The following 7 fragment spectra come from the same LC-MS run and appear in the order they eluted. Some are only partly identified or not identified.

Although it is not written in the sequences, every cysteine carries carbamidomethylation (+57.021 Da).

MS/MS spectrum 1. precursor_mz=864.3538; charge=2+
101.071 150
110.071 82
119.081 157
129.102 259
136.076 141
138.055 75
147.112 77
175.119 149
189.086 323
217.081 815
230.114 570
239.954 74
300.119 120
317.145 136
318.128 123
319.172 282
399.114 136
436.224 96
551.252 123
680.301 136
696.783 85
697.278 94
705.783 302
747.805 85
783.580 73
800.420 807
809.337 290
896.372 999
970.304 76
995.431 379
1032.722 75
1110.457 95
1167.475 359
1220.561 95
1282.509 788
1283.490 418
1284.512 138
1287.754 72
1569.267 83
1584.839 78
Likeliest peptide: SETQN[Deamidated]GDVSEETMGSR
Confidence in the match: almost certain
Competing matches: nothing close
Molecular formula: C65H106N20O33S
Precursor error: -1.2 ppm
Matched intensity: 61%
Organism: Homo sapiens
Interpreted peaks:
101.071 150 imm. Q
110.071 82 unknown
119.081 157 unknown
129.102 259 unknown
136.076 141 unknown
138.055 75 unknown
147.112 77 unknown
175.119 149 y(1)
189.086 323 a(2)
217.081 815 b(2)
230.114 570 unknown
239.954 74 unknown
300.119 120 b(3)-18
317.145 136 unknown
318.128 123 b(3)
319.172 282 y(3)
399.114 136 unknown
436.224 96 unknown
551.252 123 y(5)
680.301 136 y(6)
696.783 85 y(13)-18^2+
697.278 94 y(13)-17^2+
705.783 302 y(13)^2+
747.805 85 y(14)-17^2+
783.580 73 unknown
800.420 807 unknown
809.337 290 y(7)
896.372 999 y(8)
970.304 76 unknown
995.431 379 y(9)
1032.722 75 unknown
1110.457 95 y(10)
1167.475 359 y(11)
1220.561 95 unknown
1282.509 788 y(12)
1283.490 418 unknown
1284.512 138 unknown
1287.754 72 unknown
1569.267 83 unknown
1584.839 78 unknown

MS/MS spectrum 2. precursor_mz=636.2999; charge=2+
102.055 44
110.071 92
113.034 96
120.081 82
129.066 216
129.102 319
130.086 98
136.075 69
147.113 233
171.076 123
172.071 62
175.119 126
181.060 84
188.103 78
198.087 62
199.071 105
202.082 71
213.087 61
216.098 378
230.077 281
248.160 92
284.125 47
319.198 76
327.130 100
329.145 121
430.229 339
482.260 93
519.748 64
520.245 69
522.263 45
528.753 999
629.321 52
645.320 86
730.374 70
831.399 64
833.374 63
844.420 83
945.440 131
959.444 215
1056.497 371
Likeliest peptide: TNPN[Deamidated]NTFYATK
Confidence in the match: highly likely
Competing matches: nothing close
Molecular formula: C56H82N14O20
Precursor error: +1.8 ppm
Matched intensity: 69%
Organism: Homo sapiens
Interpreted peaks:
102.055 44 unknown
110.071 92 unknown
113.034 96 unknown
120.081 82 imm. F
129.066 216 unknown
129.102 319 y(1)-18
130.086 98 y(1)-17
136.075 69 imm. Y
147.113 233 y(1)
171.076 123 unknown
172.071 62 unknown
175.119 126 unknown
181.060 84 unknown
188.103 78 a(2)
198.087 62 b(2)-18
199.071 105 b(2)-17
202.082 71 internal N[Deamidated]N-28
213.087 61 internal PN[Deamidated]
216.098 378 b(2)
230.077 281 internal N[Deamidated]N
248.160 92 y(2)
284.125 47 unknown
319.198 76 y(3)
327.130 100 internal NPN[Deamidated]
329.145 121 unknown
430.229 339 unknown
482.260 93 y(4)
519.748 64 y(9)-18^2+
520.245 69 y(9)-18^2+ iso1
522.263 45 unknown
528.753 999 y(9)^2+
629.321 52 unknown
645.320 86 unknown
730.374 70 y(6)
831.399 64 unknown
833.374 63 unknown
844.420 83 y(7)
945.440 131 unknown
959.444 215 y(8)
1056.497 371 y(9)

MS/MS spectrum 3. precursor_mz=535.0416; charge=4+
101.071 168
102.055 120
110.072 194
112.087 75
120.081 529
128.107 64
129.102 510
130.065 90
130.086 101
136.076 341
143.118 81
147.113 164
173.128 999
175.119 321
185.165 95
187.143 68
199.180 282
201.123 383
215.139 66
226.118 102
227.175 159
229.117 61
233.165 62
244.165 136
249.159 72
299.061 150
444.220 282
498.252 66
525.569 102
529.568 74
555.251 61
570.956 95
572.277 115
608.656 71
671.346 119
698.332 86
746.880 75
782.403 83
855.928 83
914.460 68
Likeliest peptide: TVILFAHNDLVDKVQPGDR
Confidence in the match: almost certain
Competing matches: nothing close
Molecular formula: C95H153N27O29
Precursor error: +2.1 ppm
Matched intensity: 65%
Organism: Homo sapiens
Interpreted peaks:
101.071 168 imm. Q
102.055 120 unknown
110.072 194 imm. H
112.087 75 imm. R-17
120.081 529 imm. F
128.107 64 unknown
129.102 510 unknown
130.065 90 unknown
130.086 101 unknown
136.076 341 unknown
143.118 81 unknown
147.113 164 unknown
173.128 999 a(2)
175.119 321 y(1)
185.165 95 unknown
187.143 68 unknown
199.180 282 internal IL-28
201.123 383 b(2)
215.139 66 unknown
226.118 102 internal QP
227.175 159 internal IL
229.117 61 internal DL
233.165 62 unknown
244.165 136 unknown
249.159 72 unknown
299.061 150 unknown
444.220 282 y(4)
498.252 66 y(13)^3+
525.569 102 unknown
529.568 74 unknown
555.251 61 y(5)-17
570.956 95 y(15)^3+
572.277 115 y(5)
608.656 71 y(16)^3+
671.346 119 y(6)
698.332 86 unknown
746.880 75 y(13)^2+
782.403 83 y(14)^2+
855.928 83 y(15)^2+
914.460 68 y(8)

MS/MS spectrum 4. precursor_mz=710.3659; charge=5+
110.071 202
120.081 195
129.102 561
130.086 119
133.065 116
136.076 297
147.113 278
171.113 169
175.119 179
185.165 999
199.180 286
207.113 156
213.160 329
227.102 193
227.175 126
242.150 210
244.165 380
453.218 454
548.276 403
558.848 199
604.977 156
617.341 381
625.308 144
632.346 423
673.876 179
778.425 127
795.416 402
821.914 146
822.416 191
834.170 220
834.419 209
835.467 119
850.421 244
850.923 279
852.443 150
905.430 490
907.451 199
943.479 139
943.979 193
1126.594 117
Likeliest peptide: QGRLFAYPDTHRHRLGPNYLHIPVNCPYR
Confidence in the match: about even
Competing matches: nothing close
Interpreted peaks:
110.071 202 imm. H
120.081 195 imm. F
129.102 561 unknown
130.086 119 unknown
133.065 116 unknown
136.076 297 imm. Y
147.113 278 unknown
171.113 169 unknown
175.119 179 y(1)
185.165 999 unknown
199.180 286 unknown
207.113 156 unknown
213.160 329 unknown
227.102 193 unknown
227.175 126 unknown
242.150 210 unknown
244.165 380 unknown
453.218 454 y(7)^2+
548.276 403 y(13)^3+
558.848 199 unknown
604.977 156 y(15)^3+
617.341 381 unknown
625.308 144 internal PNYLH
632.346 423 unknown
673.876 179 unknown
778.425 127 unknown
795.416 402 unknown
821.914 146 y(13)^2+
822.416 191 y(13)^2+ iso1
834.170 220 unknown
834.419 209 unknown
835.467 119 unknown
850.421 244 y(14)^2+
850.923 279 y(14)^2+ iso1
852.443 150 unknown
905.430 490 y(7)
907.451 199 unknown
943.479 139 unknown
943.979 193 unknown
1126.594 117 unknown

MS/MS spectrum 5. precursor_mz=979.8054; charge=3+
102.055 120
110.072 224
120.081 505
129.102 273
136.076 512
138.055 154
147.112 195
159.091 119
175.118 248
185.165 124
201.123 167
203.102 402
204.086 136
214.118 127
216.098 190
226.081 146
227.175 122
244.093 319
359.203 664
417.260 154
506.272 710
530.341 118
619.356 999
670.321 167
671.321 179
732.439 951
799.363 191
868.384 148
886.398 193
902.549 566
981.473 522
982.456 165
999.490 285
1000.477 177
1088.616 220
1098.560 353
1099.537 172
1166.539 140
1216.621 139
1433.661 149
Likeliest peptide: FAHTNVESLVNEYDDN[Deamidated]GEGIILFRPS
Confidence in the match: more likely than not
Competing matches: FAHTNVESLVNEYDDNGEGIILFRPS as its M+1 isotope (less likely)
The 1 Da shift has two readings: isotope or deamidation.
Organism: Homo sapiens
Interpreted peaks (best match):
102.055 120 imm. E
110.072 224 imm. H
120.081 505 imm. F
129.102 273 unknown
136.076 512 imm. Y
138.055 154 unknown
147.112 195 unknown
159.091 119 unknown
175.118 248 unknown
185.165 124 unknown
201.123 167 internal SL
203.102 402 y(2)
204.086 136 unknown
214.118 127 internal NV
216.098 190 internal TN
226.081 146 internal NE-18
227.175 122 internal II
244.093 319 internal NE
359.203 664 y(3)
417.260 154 internal LFR
506.272 710 y(4)
530.341 118 internal ILFR
619.356 999 y(5)
670.321 167 b(6)
671.321 179 b(12)^2+
732.439 951 y(6)
799.363 191 b(7)
868.384 148 b(8)-18
886.398 193 b(8)
902.549 566 y(8)
981.473 522 b(9)-18
982.456 165 b(9)-17
999.490 285 b(9)
1000.477 177 unknown
1088.616 220 y(10)
1098.560 353 b(10)
1099.537 172 unknown
1166.539 140 unknown
1216.621 139 unknown
1433.661 149 unknown

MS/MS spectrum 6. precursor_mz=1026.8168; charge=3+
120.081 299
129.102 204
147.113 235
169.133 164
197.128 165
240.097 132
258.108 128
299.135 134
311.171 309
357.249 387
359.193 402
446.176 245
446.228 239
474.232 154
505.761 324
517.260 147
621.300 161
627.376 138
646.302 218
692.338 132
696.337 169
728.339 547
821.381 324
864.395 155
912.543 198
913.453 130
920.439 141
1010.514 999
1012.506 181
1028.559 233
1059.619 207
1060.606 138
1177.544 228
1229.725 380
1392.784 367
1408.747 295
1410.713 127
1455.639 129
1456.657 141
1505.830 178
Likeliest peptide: PVNYFAEVEQIAFDPSNM[Oxidation]PPGIEASPDK
Confidence in the match: almost certain
Competing matches: nothing close
Molecular formula: C138H204N32O46S
Precursor error: -1.4 ppm
Matched intensity: 63%
Organism: Homo sapiens
Interpreted peaks:
120.081 299 imm. F
129.102 204 y(1)-18
147.113 235 y(1)
169.133 164 a(2)
197.128 165 b(2)
240.097 132 internal EQ-18
258.108 128 internal EQ
299.135 134 internal PSN
311.171 309 b(3)
357.249 387 unknown
359.193 402 y(3)
446.176 245 unknown
446.228 239 y(4)
474.232 154 b(4)
505.761 324 y(10)^2+
517.260 147 y(5)
621.300 161 b(5)
627.376 138 unknown
646.302 218 y(6)
692.338 132 b(6)
696.337 169 y(14)-64^2+
728.339 547 y(14)^2+
821.381 324 b(7)
864.395 155 unknown
912.543 198 unknown
913.453 130 y(9)
920.439 141 b(8)
1010.514 999 y(10)
1012.506 181 unknown
1028.559 233 unknown
1059.619 207 unknown
1060.606 138 unknown
1177.544 228 b(10)
1229.725 380 unknown
1392.784 367 unknown
1408.747 295 unknown
1410.713 127 unknown
1455.639 129 unknown
1456.657 141 unknown
1505.830 178 unknown

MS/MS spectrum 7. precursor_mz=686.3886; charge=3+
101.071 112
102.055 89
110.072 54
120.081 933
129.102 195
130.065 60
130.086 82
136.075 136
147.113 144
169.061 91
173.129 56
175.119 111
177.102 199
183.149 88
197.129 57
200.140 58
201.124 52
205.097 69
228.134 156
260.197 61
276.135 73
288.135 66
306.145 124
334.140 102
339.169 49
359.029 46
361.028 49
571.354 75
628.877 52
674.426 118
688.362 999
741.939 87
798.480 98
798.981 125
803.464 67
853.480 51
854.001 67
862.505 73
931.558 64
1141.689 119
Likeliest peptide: [Acetyl]-SGFQINLNPLKEPLGFIK
Confidence in the match: almost certain
Competing matches: nothing close
Molecular formula: C97H153N23O26
Precursor error: +4.0 ppm
Matched intensity: 64%
Organism: Homo sapiens
Interpreted peaks:
101.071 112 imm. Q
102.055 89 a(1)
110.072 54 unknown
120.081 933 imm. F
129.102 195 y(1)-18
130.065 60 unknown
130.086 82 y(1)-17
136.075 136 unknown
147.113 144 y(1)
169.061 91 b(2)-18
173.129 56 unknown
175.119 111 unknown
177.102 199 internal GF-28
183.149 88 unknown
197.129 57 unknown
200.140 58 internal IN-28
201.124 52 unknown
205.097 69 internal GF
228.134 156 internal IN
260.197 61 y(2)
276.135 73 internal FQ
288.135 66 unknown
306.145 124 a(3)
334.140 102 b(3)
339.169 49 unknown
359.029 46 unknown
361.028 49 unknown
571.354 75 y(10)^2+
628.877 52 unknown
674.426 118 y(6)
688.362 999 unknown
741.939 87 y(13)^2+
798.480 98 y(14)^2+
798.981 125 y(14)^2+ iso1
803.464 67 y(7)
853.480 51 unknown
854.001 67 y(15)-17^2+
862.505 73 y(15)^2+
931.558 64 y(8)
1141.689 119 y(10)

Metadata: Sampled organism(s): Homo sapiens. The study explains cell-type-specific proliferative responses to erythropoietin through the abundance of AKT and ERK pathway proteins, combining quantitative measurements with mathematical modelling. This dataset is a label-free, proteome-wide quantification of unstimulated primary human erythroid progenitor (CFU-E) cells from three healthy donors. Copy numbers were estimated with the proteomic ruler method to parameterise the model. Experimental condition: strain: primary erythroid progenitor (CFU-E) cells; material: whole cell lysate; clinical group: healthy donor; treatment: unstimulated, growth factor deprived; method: label-free LC-MS/MS, Q Exactive. Fragmentation by HCD.